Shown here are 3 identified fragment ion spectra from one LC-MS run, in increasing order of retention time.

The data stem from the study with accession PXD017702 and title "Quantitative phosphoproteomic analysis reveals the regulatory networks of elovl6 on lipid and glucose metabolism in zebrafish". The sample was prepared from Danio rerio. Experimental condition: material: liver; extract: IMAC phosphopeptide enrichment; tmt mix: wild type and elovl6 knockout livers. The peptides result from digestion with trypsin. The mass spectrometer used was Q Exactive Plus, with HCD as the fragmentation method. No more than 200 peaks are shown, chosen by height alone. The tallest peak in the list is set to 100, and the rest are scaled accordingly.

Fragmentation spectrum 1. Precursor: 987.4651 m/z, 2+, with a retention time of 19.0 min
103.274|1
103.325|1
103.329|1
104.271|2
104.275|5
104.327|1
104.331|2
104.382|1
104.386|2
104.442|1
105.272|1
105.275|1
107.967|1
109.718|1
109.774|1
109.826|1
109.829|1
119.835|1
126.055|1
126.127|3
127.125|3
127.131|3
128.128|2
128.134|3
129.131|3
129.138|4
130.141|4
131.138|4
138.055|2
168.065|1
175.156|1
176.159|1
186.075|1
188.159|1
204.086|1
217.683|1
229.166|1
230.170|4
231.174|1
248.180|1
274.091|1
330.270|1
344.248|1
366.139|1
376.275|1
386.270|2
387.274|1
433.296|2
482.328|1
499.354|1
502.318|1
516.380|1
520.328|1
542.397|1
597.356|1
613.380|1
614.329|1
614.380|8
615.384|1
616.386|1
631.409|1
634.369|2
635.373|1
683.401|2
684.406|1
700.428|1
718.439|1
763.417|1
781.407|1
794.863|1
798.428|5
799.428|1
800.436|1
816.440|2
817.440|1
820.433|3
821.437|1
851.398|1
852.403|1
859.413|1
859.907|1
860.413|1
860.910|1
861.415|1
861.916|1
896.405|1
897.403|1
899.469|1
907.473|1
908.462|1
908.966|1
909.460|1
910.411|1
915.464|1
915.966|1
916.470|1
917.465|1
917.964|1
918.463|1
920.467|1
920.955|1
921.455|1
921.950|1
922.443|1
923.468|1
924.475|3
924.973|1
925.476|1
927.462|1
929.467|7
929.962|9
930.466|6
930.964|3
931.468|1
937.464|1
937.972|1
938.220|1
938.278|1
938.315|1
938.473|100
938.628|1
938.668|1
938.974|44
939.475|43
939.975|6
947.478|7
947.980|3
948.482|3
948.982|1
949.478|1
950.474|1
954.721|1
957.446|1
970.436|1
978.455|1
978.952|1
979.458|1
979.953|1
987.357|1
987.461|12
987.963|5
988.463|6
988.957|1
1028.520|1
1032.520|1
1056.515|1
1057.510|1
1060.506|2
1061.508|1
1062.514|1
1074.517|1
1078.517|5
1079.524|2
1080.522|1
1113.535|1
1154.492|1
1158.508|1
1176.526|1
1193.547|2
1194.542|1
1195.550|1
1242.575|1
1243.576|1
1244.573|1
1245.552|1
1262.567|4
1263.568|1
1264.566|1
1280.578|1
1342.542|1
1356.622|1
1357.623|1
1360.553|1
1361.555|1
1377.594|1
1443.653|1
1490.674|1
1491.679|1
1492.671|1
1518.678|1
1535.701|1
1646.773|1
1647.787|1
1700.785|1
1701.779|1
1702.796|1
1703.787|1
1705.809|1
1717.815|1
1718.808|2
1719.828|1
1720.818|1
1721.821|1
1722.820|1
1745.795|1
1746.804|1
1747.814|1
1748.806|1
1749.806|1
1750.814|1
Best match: (tmt)-RLDS(ph)DEEGENSGK(tmt)
Estimated probability: 99%
Elemental formula: C71[13C]8H131N20[15N]2O34P; Calculated mass: 1972.9145 Da; Precursor error: +0.6 ppm; Share of listed intensity explained: 74%; Cleavages seen: 11 of 12; Residues whose order the peaks leave open: none
Fragment annotation: 126.13: reporter; 127.13: reporter; 127.13: reporter; 128.13: reporter; 128.13: reporter; 129.13: reporter; 129.14: reporter; 130.14: reporter; 131.14: reporter; 230.17: whole tag; 231.17: whole tag isotope; 376.28: y1+; 386.27: b1+; 387.27: b1+ isotope; 433.30: y2+; 482.33: b2-NH3+; 499.35: b2+; 502.32: y3-H2O+; 520.33: y3+; 597.36: b3-NH3+; 614.38: b3+; 615.38: b3+ isotope; 616.39: b3+ 2nd isotope; 634.37: y4+; 635.37: y4+ isotope; 683.40: b4-H3PO4+; 684.41: b4-H3PO4+ isotope; 763.42: y5+; 798.43: b5-H3PO4+; 799.43: b5-H3PO4+ isotope; 800.44: b5-H3PO4+ 2nd isotope; 820.43: y6+; 821.44: y6+ isotope; 896.41: b5+; 897.40: b5+ isotope; 927.46: b6-H3PO4+; 938.47: precursor-H3PO4++; 938.97: precursor-H3PO4++ isotope; 939.48: precursor-H3PO4++ 2nd isotope; 939.98: precursor-H3PO4++ 3rd isotope; 978.46: precursor-H2O++; 978.95: precursor-H2O++ isotope; 979.46: precursor-H2O++ 2nd isotope; 979.95: precursor-H2O++ 3rd isotope; 987.46: precursor++; 987.96: precursor++ isotope; 988.46: precursor++ 2nd isotope; 988.96: precursor++ 3rd isotope; 1056.52: b7-H3PO4+; 1057.51: b7-H3PO4+ isotope; 1060.51: y8-H2O+; 1061.51: y8-H2O+ isotope; 1062.51: y8-H2O+ 2nd isotope; 1078.52: y8+; 1079.52: y8+ isotope; 1080.52: y8+ 2nd isotope; 1113.54: b8-H3PO4+; 1154.49: b7+; 1176.53: y9-NH3+; 1193.55: y9+; 1194.54: y9+ isotope; 1195.55: y9+ 2nd isotope; 1242.58: b9-H3PO4+; 1243.58: b9-H3PO4+ isotope; 1244.57: b9-H3PO4+ 2nd isotope; 1262.57: y10-H3PO4+; 1263.57: y10-H3PO4+ isotope; 1264.57: y10-H3PO4+ 2nd isotope; 1342.54: y10-H2O+; 1356.62: b10-H3PO4+; 1357.62: b10-H3PO4+ isotope; 1360.55: y10+; 1361.56: y10+ isotope; 1377.59: y11-H3PO4+; 1443.65: b11-H3PO4+; 1490.67: y12-H3PO4+; 1491.68: y12-H3PO4+ isotope; 1492.67: y12-H3PO4+ 2nd isotope

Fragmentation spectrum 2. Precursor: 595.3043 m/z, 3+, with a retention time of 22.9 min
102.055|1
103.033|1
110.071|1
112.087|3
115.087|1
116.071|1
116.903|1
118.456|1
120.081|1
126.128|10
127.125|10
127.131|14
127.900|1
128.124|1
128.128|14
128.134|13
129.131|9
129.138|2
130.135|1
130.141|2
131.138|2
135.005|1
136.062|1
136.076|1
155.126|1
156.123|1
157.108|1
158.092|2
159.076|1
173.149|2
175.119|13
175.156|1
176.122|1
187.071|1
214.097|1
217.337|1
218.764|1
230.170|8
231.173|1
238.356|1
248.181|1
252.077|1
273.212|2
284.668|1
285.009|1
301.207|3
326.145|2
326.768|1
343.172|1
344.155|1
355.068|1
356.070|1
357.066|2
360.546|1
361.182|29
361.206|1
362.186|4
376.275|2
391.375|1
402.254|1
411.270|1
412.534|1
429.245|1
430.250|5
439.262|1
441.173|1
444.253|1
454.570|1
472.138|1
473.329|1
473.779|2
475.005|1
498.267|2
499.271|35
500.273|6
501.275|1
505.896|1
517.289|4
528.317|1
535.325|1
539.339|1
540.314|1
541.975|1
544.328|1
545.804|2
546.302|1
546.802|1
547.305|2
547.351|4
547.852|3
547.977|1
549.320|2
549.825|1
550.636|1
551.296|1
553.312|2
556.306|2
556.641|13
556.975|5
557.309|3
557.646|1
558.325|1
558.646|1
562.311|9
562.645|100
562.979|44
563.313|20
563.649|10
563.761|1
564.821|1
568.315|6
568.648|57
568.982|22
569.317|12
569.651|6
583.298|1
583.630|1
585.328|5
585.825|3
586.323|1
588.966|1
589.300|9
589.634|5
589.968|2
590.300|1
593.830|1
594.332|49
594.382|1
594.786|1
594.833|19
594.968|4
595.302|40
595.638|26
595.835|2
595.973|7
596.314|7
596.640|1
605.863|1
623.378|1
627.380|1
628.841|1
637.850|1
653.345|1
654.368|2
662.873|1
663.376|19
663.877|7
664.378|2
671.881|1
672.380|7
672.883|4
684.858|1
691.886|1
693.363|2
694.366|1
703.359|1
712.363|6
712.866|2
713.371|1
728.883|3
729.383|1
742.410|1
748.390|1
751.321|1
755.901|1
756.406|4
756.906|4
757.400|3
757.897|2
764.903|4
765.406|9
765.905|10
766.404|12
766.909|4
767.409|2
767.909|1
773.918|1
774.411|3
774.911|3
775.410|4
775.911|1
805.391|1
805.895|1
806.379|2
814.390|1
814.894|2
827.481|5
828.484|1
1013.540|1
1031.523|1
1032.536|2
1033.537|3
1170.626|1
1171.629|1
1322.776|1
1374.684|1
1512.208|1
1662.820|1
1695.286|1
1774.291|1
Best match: (tmt)-AES(ph)PGSK(tmt)LDGER
Estimated probability: 98%
Elemental formula: C66[13C]8H125N18[15N]2O28P; Calculated mass: 1782.8919 Da; Precursor error: -0.5 ppm; Share of listed intensity explained: 58%; Cleavages seen: 8 of 11; Residues whose order the peaks leave open: S3-P4, L8-D9, G10-E11
Fragment annotation: 102.06: E immonium; 112.09: R-NH3 immonium; 126.13: reporter; 127.13: reporter; 127.13: reporter; 128.12: reporter; 128.13: reporter; 128.13: reporter; 129.13: reporter; 129.14: reporter; 130.14: reporter; 130.14: reporter; 131.14: reporter; 157.11: y1-H2O+; 158.09: y1-NH3+; 159.08: internal-GE-CO; 175.12: y1+; 176.12: y1+ isotope; 187.07: internal-GE; 230.17: whole tag; 231.17: whole tag isotope; 273.21: a1+; 301.21: b1+; 343.17: y3-H2O+; 344.16: y3-NH3+; 361.18: y3+; 362.19: y3+ isotope; 402.25: a2+; 430.25: b2+; 473.78: y6++; 499.27: b3-H3PO4+; 500.27: b3-H3PO4+ isotope; 501.28: b3-H3PO4+ 2nd isotope; 517.29: y7++; 545.80: y8++; 546.30: y8++ isotope; 546.80: y8++ 2nd isotope; 549.32: b7-H3PO4++; 549.83: b7-H3PO4++ isotope; 562.65: precursor-H3PO4+++; 562.98: precursor-H3PO4+++ isotope; 563.31: precursor-H3PO4+++ 2nd isotope; 563.65: precursor-H3PO4+++ 3rd isotope; 585.33: y9-H2O++; 585.83: y9-H2O++ isotope; 586.32: y9-H2O++ 2nd isotope; 589.30: y5+; 590.30: y5+ isotope; 595.30: precursor+++; 595.64: precursor+++ isotope; 595.97: precursor+++ 2nd isotope; 605.86: b8-H3PO4++; 628.84: y10-H3PO4++; 653.35: b5-H3PO4+; 663.38: b9-H3PO4++; 663.88: b9-H3PO4++ isotope; 664.38: b9-H3PO4++ 2nd isotope; 691.89: b10-H3PO4++; 693.36: y11-H3PO4++; 703.36: b9-H2O++; 712.36: b9++; 712.87: b9++ isotope; 713.37: b9++ 2nd isotope; 751.32: b5+; 756.41: b11-H3PO4++; 756.91: b11-H3PO4++ isotope; 805.39: b11++; 805.90: b11++ isotope; 827.48: internal-PGSK(tmt)LD; 828.48: internal-PGSK(tmt)LD isotope; 1170.63: y9-NH3+; 1171.63: y9-NH3+ isotope

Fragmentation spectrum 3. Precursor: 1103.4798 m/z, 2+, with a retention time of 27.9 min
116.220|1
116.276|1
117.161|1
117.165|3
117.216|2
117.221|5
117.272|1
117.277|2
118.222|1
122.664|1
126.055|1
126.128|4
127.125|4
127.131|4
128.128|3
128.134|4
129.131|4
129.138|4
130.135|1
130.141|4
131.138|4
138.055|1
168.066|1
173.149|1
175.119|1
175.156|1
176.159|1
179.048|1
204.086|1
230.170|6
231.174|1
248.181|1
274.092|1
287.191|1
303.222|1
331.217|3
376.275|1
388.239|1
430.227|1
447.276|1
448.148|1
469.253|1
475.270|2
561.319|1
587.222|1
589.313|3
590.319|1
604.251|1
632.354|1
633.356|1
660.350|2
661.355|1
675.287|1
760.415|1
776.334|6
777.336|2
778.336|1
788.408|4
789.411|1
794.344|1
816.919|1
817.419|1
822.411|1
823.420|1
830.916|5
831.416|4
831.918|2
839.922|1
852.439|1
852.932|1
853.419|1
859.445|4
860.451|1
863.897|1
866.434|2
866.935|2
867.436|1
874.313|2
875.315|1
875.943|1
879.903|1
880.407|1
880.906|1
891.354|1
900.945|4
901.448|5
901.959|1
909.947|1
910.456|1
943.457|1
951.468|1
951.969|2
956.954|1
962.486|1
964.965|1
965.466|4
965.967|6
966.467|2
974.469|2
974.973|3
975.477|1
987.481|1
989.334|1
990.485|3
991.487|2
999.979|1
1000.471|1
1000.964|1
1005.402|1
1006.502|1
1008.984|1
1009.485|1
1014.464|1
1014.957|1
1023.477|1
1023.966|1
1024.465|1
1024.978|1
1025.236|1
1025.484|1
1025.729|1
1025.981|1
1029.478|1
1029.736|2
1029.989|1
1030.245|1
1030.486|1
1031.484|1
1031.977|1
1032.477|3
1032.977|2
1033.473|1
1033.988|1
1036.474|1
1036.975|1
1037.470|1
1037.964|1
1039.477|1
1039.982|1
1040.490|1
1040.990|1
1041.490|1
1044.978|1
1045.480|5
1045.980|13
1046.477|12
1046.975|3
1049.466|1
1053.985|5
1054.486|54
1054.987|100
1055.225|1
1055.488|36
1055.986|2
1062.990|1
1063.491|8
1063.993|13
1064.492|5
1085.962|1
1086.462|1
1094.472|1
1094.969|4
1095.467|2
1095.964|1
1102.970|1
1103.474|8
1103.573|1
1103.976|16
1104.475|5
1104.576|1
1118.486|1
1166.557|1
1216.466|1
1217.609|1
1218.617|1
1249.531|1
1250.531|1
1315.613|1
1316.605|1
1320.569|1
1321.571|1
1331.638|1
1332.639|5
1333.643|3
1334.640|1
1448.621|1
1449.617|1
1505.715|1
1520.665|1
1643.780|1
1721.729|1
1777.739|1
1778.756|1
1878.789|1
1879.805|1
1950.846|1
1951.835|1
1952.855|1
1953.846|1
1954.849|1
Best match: (tmt)-TGSNAQAMLNDTARAS(ph)EC(cam)
Estimated probability: 99%
Elemental formula: C80[13C]4H142N26[15N]O36PS2; Calculated mass: 2204.9394 Da; Precursor error: +2.5 ppm; Share of listed intensity explained: 70%; Cleavages seen: 13 of 17; Residues whose order the peaks leave open: L9-N10, T12-R14, S16-E17
Fragment annotation: 126.13: reporter; 127.13: reporter; 127.13: reporter; 128.13: reporter; 128.13: reporter; 129.13: reporter; 129.14: reporter; 130.14: reporter; 130.14: reporter; 131.14: reporter; 179.05: y1+; 230.17: whole tag; 231.17: whole tag isotope; 303.22: a1+; 331.22: b1+; 388.24: b2+; 447.28: a3+; 448.15: y4-H3PO4+; 475.27: b3+; 561.32: a4+; 589.31: b4+; 590.32: b4+ isotope; 604.25: y5-H3PO4+; 632.35: a5+; 633.36: a5+ isotope; 660.35: b5+; 661.36: b5+ isotope; 675.29: y6-H3PO4+; 760.42: a6+; 776.33: y7-H3PO4+; 777.34: y7-H3PO4+ isotope; 778.34: y7-H3PO4+ 2nd isotope; 788.41: b6+; 789.41: b6+ isotope; 830.92: b14++; 831.42: b14++ isotope; 831.92: b14++ 2nd isotope; 859.45: b7+; 860.45: b7+ isotope; 866.43: b15++; 866.94: b15++ isotope; 867.44: b15++ 2nd isotope; 874.31: y7+; 875.32: y7+ isotope; 891.35: y8-H3PO4+; 900.95: b16-H3PO4++; 901.45: b16-H3PO4++ isotope; 962.49: a8+; 965.47: b17-H3PO4++; 965.97: b17-H3PO4++ isotope; 966.47: b17-H3PO4++ 2nd isotope; 989.33: y8+; 990.49: b8+; 991.49: b8+ isotope; 1005.40: y9-H3PO4+; 1054.49: precursor-H3PO4++; 1054.99: precursor-H3PO4++ isotope; 1055.49: precursor-H3PO4++ 2nd isotope; 1055.99: precursor-H3PO4++ 3rd isotope; 1094.47: precursor-H2O++; 1094.97: precursor-NH3++; 1095.47: precursor-NH3++ isotope; 1095.96: precursor-NH3++ 2nd isotope; 1103.47: precursor++; 1103.98: precursor++ isotope; 1104.48: precursor++ 2nd isotope; 1118.49: y10-H3PO4+; 1216.47: y10+; 1217.61: b10+; 1218.62: b10+ isotope; 1249.53: y11-H3PO4+; 1250.53: y11-H3PO4+ isotope; 1315.61: b11-NH3+; 1316.61: b11-NH3+ isotope; 1320.57: y12-H3PO4+; 1321.57: y12-H3PO4+ isotope; 1332.64: b11+; 1333.64: b11+ isotope; 1334.64: b11+ 2nd isotope; 1448.62: y13-H3PO4+; 1449.62: y13-H3PO4+ isotope; 1777.74: y17-H3PO4+; 1778.76: y17-H3PO4+ isotope